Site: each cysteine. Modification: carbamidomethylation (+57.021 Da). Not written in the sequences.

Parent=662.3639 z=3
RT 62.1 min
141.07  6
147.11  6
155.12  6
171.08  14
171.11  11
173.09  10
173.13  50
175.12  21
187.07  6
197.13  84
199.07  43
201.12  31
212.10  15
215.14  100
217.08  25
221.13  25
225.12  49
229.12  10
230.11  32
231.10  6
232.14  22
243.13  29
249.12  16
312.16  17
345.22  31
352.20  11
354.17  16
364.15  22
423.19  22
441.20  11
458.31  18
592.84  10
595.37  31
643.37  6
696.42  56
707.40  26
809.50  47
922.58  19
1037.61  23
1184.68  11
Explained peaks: y(1) = 175.12 | y(2) = 232.14 | y(3) = 345.22 | y(4) = 458.31 | y(5) = 595.37 | y(6) = 696.42 | y(7) = 809.50 | y(8) = 922.58 | y(9) = 1037.61 | y(10) = 1184.68 | y(10)++ = 592.84 | y(11)++ = 643.37 | y(13)++ = 707.40 | b(2) = 243.13 | b(2)-H2O = 225.12 | b(3)-H2O = 354.17 | b(4)-H2O = 441.20 | a(2) = 215.14 | int(LG) = 171.11 | int(AT) = 173.09 | int(SL-CO) = 173.13 | int(ES-H2O) = 199.07 | int(SL) = 201.12 | int(GAT-H2O) = 212.10 | int(ES) = 217.08 | int(TF-CO) = 221.13 | int(DI) = 229.12 | int(GAT) = 230.11 | int(TF) = 249.12 | int(ITH) = 352.20 | int(TFD) = 364.15
Top hit: ELESLGATFDIITHIIGR
Confidence: firm
Modified residues: none
Precursor mass error: +3.5 ppm
Matched intensity: 83%
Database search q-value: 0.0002
Residues the ladder does not order: E1-L2, E3-L5, G6-A7

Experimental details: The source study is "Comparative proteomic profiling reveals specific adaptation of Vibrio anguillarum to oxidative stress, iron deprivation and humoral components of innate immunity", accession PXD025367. The sample under study is from Vibrio anguillarum. The proteins were cleaved with trypsin. The instrument was Q Exactive, and the fragmentation method was HCD.